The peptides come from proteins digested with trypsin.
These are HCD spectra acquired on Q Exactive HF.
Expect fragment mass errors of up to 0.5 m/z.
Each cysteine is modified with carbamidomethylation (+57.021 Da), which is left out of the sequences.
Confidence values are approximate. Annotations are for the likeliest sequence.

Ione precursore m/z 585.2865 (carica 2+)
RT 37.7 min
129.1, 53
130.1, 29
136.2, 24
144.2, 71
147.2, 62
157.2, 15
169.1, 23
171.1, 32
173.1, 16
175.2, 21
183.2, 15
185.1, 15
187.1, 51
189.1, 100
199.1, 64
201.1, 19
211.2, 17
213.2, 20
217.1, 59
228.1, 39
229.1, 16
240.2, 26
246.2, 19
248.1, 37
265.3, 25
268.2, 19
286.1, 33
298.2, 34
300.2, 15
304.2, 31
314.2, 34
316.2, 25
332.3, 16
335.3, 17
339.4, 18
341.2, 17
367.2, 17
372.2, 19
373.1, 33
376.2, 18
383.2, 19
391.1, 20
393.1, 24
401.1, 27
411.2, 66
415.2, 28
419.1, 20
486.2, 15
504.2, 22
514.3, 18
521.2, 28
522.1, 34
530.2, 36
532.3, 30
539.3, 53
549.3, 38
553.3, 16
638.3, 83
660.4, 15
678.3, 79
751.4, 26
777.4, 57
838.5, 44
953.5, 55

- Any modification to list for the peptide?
  No modifications to list.

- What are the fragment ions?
  147.2 -> y1, 248.1 -> y2, 411.2 -> y3, 539.3 -> y4, 638.3 -> y5, 751.4 -> y6, 838.5 -> y7, 953.5 -> y8, 217.1 -> b2, 419.1 -> b4, 532.3 -> b5, 129.1 -> y1-18, 521.2 -> y4-18, 199.1 -> b2-18, 314.2 -> b3-18, 401.1 -> b4-18, 514.3 -> b5-18, 189.1 -> a2, 304.2 -> a3, 391.1 -> a4, 504.2 -> a5, 136.2 -> imm(Y)

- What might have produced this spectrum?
  DTDSLVQYTK (0.99)

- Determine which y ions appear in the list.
  y1, y2, y3, y4, y5, y6, y7 and y8.

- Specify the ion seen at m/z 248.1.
  m/z 248.1 is identified as y2, representing the last 2 residues (TK), charge 1+.

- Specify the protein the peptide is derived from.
  Unconventional myosin-XVB (MYO15B, Q96JP2), residues 2636 to 2645.